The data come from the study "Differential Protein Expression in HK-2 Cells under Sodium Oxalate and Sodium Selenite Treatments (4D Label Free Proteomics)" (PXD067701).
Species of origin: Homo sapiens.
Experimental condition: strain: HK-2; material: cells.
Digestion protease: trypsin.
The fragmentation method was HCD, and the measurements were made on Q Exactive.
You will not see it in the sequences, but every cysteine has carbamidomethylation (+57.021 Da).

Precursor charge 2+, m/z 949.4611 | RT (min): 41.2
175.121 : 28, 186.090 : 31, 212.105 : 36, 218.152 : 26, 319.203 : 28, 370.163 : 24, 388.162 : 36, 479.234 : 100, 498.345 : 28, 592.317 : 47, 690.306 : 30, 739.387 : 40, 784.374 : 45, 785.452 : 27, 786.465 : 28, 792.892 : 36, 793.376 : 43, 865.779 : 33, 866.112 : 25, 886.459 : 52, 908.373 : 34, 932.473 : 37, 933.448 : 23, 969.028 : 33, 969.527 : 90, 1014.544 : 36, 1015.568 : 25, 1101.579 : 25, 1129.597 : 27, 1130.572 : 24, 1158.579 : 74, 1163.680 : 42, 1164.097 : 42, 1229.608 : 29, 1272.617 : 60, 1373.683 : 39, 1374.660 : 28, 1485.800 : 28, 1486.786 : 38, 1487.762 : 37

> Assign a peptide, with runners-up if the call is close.
ANAGPNTNGSQFFICTAK
Posterior probability: 99%
Also possible: none close

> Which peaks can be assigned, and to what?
{"y4": 479.23, "y10": 1158.58, "y11": 1272.62, "y7": 886.46, "y5": 592.32, "y14-NH3²⁺": 784.37, "y6": 739.39, "y12": 1373.68, "y14²⁺": 792.89, "b2": 186.09, "y3": 319.20, "y2": 218.15}